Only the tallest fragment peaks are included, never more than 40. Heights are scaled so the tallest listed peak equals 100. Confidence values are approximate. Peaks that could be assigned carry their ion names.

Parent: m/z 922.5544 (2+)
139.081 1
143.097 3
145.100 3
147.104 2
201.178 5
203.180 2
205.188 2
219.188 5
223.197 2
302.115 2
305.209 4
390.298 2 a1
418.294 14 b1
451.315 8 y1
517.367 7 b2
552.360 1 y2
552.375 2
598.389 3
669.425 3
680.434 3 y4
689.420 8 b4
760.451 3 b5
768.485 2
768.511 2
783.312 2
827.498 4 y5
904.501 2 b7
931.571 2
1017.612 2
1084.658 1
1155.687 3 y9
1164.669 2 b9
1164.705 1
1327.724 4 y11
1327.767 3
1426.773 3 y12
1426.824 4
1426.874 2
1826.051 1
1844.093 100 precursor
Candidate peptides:
#1 (itraq8)-LVGDASGLFGATK(itraq8): 0.99
Modifications: an iTRAQ 8-plex tag on the N-terminus and an iTRAQ 8-plex tag on K13; Calculated monoisotopic mass: 1843.0665 Da; Intensity explained: 73%; Bonds covered: 9 of 12; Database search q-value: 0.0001; Neutral mass: 1843.094 Da; Order taken from the database: G3-D4, S6-G7, G10-A11

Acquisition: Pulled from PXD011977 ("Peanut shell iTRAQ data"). The specimen is from Arachis hypogaea. Recorded for this sample: run type: fraction series; material: shell; extract: high-pH reversed-phase peptide fraction; itraq channels: mixed treatment conditions. The sample was digested using trypsin. Measured on TripleTOF 5600.